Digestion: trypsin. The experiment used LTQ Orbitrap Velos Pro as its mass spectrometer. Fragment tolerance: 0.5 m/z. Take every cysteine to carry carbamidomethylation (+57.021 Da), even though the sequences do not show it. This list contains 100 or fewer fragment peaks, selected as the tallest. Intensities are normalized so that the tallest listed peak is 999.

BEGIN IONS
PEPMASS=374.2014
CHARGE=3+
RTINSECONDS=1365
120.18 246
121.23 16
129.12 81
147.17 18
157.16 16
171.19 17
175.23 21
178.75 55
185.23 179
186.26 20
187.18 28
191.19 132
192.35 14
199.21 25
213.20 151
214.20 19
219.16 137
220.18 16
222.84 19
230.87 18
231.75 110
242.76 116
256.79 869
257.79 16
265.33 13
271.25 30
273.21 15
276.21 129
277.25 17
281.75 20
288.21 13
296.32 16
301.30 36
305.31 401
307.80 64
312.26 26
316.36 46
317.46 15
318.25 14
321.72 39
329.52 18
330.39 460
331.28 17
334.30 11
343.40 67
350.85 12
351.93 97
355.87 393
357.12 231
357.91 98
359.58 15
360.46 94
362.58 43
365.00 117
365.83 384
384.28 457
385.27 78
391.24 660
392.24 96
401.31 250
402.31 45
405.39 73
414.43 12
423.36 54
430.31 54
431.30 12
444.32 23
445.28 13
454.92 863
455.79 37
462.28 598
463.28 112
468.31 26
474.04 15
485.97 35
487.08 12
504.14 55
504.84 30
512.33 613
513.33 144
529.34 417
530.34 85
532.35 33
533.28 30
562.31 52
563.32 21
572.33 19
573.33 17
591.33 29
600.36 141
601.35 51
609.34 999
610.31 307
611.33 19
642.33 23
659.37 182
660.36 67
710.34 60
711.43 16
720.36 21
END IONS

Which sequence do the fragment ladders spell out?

The neutral mass is 1119.582 Da for the 3+ precursor at m/z 374.2014.

Series: y; read from: C-terminus; start: water plus a proton (19.018):
y1 175.23: +156.21 = R
y2 276.21: +100.98 = T
y3 391.24: +115.03 = D
y4 462.28: +71.04 = A
y5 609.34: +147.06 = F
Last y ion to MH+: 511.25 = an unread stretch

With a proton (1.007) as the starting point, the b ladder from the N-terminus reads:
b? 271.25: +270.24 = a gap (could be N + R, in either order)
b? 384.28: +113.03 = L/I
b? 512.33: +128.05 = K/Q
b? 659.37: +147.04 = F

So far the sequence reads [270.24]L(K/Q)FADTR, with masses in place of the unread parts. L stands for leucine or isoleucine, which have the same mass.

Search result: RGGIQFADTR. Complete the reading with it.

RGG weighs 270.144, for the gap of 270.24.
Whole peptide: calculated 1119.579 Da, measured 1119.582.

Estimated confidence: 0.99
Interpreted peaks:
- 609.34: y5
- 256.79: b5 2+
- 391.24: y3
- 512.33: b5
- 462.28: y4
- 330.39: b6 2+
- 384.28: b4
- 305.31: y5 2+
- 365.83: b7 2+
- 610.31: y5 13C
- 120.18: imm. F
- 659.37: b6
- 513.33: b5 13C
- 276.21: y2
- 463.28: y4 13C
- 231.75: y4 2+
- 392.24: y3 13C
- 129.12: a1
- 385.27: b4 13C
- 660.36: b6 13C
- 423.36: b8 2+
- 271.25: b3
- 591.33: y5-H2O
- 175.23: y1